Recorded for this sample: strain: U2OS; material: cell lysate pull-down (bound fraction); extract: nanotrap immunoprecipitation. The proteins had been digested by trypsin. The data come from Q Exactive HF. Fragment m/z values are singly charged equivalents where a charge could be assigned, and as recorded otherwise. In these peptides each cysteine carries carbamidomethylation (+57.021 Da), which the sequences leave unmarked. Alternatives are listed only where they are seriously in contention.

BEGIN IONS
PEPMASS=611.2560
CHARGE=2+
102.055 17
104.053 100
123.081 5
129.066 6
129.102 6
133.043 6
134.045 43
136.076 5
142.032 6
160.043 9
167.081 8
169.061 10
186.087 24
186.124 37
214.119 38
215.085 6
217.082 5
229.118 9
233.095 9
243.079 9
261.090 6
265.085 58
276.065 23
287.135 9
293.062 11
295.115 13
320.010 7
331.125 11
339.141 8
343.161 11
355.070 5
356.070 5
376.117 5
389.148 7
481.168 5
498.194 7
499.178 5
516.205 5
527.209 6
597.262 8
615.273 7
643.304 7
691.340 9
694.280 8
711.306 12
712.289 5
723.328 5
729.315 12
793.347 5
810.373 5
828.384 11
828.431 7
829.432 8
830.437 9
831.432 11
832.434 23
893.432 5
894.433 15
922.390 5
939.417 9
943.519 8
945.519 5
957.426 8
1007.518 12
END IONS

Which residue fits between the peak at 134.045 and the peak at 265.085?
The spacing of 131.040 matches methionine (M), whose residue mass is 131.040.

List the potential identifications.
GQTGGDVNVEMD
Reliability: 99%
Lower-ranked matches: nothing close

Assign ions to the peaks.
102.055 (immonium E); 104.053 (immonium M); 134.045 (y(1)); 169.061 (b(2)-NH3); 186.087 (b(2)); 186.124 (int. VN-CO); 214.119 (int. VN); 229.118 (int. VE); 233.095 (int. EM-CO); 243.079 (int. EM-H2O); 261.090 (int. EM); 265.085 (y(2)); 287.135 (b(3)); 331.125 (int. TGGD); 343.161 (int. NVE); 376.117 (y(3)-H2O); 498.194 (b(6)-H2O); 499.178 (b(6)-NH3); 516.205 (b(6)); 597.262 (b(7)-H2O); 615.273 (b(7)); 711.306 (b(8)-H2O); 712.289 (b(8)-NH3); 729.315 (b(8)); 810.373 (b(9)-H2O); 828.384 (b(9)); 939.417 (b(10)-H2O); 957.426 (b(10))

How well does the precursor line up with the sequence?
Calculated m/z 611.2562 implies an error of -0.4 ppm.

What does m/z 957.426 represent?
You are looking at b(10) at m/z 957.426, which corresponds to the first 10 residues (GQTGGDVNVE), charge 1+.